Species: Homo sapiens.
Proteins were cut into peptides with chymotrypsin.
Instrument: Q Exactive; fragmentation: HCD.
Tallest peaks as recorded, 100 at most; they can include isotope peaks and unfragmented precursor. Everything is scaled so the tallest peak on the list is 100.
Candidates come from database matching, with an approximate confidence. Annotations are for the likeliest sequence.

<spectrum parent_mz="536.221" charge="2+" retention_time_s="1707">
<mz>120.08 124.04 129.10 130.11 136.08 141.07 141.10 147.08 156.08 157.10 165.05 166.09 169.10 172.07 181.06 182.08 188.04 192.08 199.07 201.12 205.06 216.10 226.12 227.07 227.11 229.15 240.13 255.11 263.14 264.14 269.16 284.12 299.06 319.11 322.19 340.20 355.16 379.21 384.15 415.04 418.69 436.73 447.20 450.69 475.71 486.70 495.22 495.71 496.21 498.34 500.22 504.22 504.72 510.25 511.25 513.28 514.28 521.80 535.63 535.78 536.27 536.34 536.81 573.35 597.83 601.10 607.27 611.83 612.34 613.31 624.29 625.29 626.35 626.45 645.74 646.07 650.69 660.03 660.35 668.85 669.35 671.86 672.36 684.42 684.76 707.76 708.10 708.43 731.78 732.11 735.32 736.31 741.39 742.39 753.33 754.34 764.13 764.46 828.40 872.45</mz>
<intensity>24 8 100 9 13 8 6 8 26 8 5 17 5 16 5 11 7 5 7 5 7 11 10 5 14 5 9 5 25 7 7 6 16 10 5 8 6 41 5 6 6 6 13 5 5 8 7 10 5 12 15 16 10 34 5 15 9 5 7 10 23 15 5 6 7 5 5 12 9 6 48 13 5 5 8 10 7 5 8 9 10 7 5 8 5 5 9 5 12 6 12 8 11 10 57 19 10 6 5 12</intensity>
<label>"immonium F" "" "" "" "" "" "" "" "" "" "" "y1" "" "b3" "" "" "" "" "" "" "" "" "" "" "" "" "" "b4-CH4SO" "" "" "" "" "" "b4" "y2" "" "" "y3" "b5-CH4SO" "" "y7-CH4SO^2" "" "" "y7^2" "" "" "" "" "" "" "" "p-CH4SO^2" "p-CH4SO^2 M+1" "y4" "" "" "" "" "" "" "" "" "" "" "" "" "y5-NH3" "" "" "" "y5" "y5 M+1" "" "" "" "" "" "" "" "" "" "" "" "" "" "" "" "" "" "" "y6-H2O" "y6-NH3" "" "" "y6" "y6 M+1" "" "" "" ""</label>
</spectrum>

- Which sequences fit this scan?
  GGGM[Oxidation]ENMGRF
Match probability: 0.99

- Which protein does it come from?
  Heterogeneous nuclear ribonucleoprotein M (HNRNPM, P52272), residues 354 to 363.